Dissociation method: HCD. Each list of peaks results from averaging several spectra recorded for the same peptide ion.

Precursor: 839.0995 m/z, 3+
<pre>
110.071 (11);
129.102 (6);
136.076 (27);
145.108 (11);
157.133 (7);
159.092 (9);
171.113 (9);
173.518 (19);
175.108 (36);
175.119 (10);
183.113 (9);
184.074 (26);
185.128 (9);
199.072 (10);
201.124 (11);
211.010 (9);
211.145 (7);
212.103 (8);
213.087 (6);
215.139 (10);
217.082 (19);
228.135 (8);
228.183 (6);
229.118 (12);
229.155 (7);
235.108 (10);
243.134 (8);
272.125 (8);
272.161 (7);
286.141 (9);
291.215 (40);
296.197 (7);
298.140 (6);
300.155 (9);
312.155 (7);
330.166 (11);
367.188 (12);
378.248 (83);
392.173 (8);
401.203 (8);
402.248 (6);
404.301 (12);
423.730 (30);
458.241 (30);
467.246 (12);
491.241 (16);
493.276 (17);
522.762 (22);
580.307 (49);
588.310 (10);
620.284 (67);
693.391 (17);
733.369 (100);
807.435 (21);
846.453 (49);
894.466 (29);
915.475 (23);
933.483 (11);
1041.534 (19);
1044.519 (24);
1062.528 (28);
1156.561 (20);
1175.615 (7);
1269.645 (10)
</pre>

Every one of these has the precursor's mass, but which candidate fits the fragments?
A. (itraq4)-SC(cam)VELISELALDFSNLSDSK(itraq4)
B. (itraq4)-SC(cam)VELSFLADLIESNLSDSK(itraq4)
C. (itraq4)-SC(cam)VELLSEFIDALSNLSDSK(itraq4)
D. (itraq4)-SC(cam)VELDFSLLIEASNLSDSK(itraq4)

Option A.

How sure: 99%
Peak identities: 145.108 tag ion, 157.133 int LA-CO, 183.113 int IS-H2O, 185.128 int LA, 199.072 int SE-H2O, 201.124 int IS, 215.139 int EL-CO, 217.082 int SE, 228.135 int NL, 229.118 int VE, 235.108 int FS, 243.134 int EL, 291.215 y1, 300.155 int ALD, 312.155 int ISE-H2O, 330.166 int ISE, 378.248 y2, 392.173 b2, 401.203 int SELA, 491.241 b3, 493.276 y3, 580.307 y4, 620.284 b4, 693.391 y5, 733.369 b5, 807.435 y6, 846.453 b6, 894.466 y7, 915.475 b7-H2O, 933.483 b7, 1041.534 y8, 1044.519 b8-H2O, 1062.528 b8, 1156.561 y9, 1175.615 b9, 1269.645 y10